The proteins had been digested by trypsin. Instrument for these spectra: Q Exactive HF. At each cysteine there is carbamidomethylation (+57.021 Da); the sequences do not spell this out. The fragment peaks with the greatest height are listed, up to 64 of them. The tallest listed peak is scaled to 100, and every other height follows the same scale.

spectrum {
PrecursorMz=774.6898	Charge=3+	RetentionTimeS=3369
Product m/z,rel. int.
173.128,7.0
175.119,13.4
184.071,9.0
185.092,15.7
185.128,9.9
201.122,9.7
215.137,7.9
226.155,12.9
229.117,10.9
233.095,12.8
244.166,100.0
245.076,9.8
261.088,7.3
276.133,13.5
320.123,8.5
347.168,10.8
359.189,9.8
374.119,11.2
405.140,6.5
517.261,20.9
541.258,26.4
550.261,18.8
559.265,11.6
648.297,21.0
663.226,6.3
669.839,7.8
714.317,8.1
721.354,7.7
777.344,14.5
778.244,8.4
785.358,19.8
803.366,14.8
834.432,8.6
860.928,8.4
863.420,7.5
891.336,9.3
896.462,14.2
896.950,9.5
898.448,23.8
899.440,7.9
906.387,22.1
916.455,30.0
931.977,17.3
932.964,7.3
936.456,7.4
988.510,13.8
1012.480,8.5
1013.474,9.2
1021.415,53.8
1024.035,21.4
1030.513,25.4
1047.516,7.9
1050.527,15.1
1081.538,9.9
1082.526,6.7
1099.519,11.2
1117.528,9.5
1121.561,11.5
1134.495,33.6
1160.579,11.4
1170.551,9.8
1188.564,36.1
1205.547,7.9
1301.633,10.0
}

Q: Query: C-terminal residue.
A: K, lysine.

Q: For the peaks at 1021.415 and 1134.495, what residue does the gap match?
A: Subtraction gives 113.080, which matches the residue mass of leucine or isoleucine (L/I) (113.084).

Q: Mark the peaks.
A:
173.128: int TV-CO
185.128: int AL
201.122: int TV
226.155: y2-H2O
229.117: int ID
233.095: a2
244.166: y2
245.076: int DE
261.088: b2
359.189: y3
374.119: int DEE
405.140: int MSAD
517.261: y5
550.261: b10-H2O^2
559.265: b10^2
648.297: y6
714.317: b6-H2O
777.344: y7
785.358: b7-H2O
803.366: b7
898.448: b8-H2O
899.440: b8-NH3
906.387: y8
916.455: b8
1012.480: b9-H2O
1013.474: b9-NH3
1021.415: y9
1030.513: b9
1099.519: b10-H2O
1117.528: b10
1134.495: y10
1170.551: b11-H2O
1188.564: b11
1205.547: y11
1301.633: b12

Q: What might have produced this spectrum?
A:
1) EMTVRDALNSAIDEEMSADPK | 0.99

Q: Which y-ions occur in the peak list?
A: y2, y3, y5, y6, y7, y8, y9, y10 and y11.